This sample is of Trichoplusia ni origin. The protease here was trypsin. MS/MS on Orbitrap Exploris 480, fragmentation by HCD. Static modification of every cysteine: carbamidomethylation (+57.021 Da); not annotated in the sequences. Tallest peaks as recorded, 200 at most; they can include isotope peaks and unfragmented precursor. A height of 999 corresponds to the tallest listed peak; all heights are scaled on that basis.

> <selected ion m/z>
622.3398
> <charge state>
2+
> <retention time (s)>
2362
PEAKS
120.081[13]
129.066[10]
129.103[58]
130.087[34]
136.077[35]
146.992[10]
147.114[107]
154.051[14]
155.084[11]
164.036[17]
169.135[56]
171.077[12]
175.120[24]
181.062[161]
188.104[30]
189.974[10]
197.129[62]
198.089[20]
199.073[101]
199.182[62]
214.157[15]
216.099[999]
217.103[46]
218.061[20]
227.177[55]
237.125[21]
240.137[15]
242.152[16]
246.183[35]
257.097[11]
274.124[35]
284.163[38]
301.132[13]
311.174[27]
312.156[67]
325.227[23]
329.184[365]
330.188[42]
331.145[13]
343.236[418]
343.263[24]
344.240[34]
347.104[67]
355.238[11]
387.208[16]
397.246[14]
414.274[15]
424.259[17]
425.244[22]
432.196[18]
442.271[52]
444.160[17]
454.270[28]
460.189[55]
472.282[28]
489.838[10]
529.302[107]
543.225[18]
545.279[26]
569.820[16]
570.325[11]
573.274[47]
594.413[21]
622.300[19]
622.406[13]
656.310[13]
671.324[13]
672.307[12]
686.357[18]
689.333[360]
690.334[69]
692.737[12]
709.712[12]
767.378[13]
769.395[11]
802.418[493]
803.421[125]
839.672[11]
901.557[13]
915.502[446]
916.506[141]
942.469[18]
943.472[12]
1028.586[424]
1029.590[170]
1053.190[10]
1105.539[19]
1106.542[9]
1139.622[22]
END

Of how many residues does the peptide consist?
11 residues.

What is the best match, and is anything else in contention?
SQLLLCGEPVK
Match confidence: confident

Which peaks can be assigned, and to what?
- 147.114: y1 +K
- 246.183: y2 +V
- 343.236: y3 +P
- 472.282: y4 +E
- 529.302: y5 +G
- 689.333: y6 +C
- 802.418: y7 +L
- 915.502: y8 +L
- 1028.586: y9 +L
- 216.099: b2 +SQ
- 329.184: b3 +L
- 442.271: b4 +L
- 129.103: y1-H2O
- 130.087: y1-NH3
- 325.227: y3-H2O
- 454.270: y4-H2O
- 671.324: y6-H2O
- 672.307: y6-NH3
- 1139.622: y10-NH3
- 569.820: y10-H2O^2
- 198.089: b2-H2O
- 199.073: b2-NH3
- 311.174: b3-H2O
- 312.156: b3-NH3
- 424.259: b4-H2O
- 425.244: b4-NH3
- 188.104: a2
- 414.274: a4
- 169.135: internal PV-CO
- 197.129: internal PV
- 199.182: internal LL-CO
- 214.157: internal QL-CO
- 218.061: internal CG
- 227.177: internal LL
- 242.152: internal QL
- 274.124: internal LC
- 331.145: internal LCG
- 347.104: internal CGE
- 355.238: internal QLL
- 387.208: internal LLC
- 444.160: internal CGEP
- 460.189: internal LCGE
- 217.103: b2 isotope
- 330.188: b3 isotope
- 344.240: y3 isotope
- 570.325: y10-H2O^2 isotope
- 690.334: y6 isotope
- 803.421: y7 isotope
- 916.506: y8 isotope
- 1029.590: y9 isotope

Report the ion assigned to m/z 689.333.
The peak at m/z 689.333 is the ion y6, which here means the last 6 residues (CGEPVK), charge 1+.

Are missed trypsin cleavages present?
None were missed.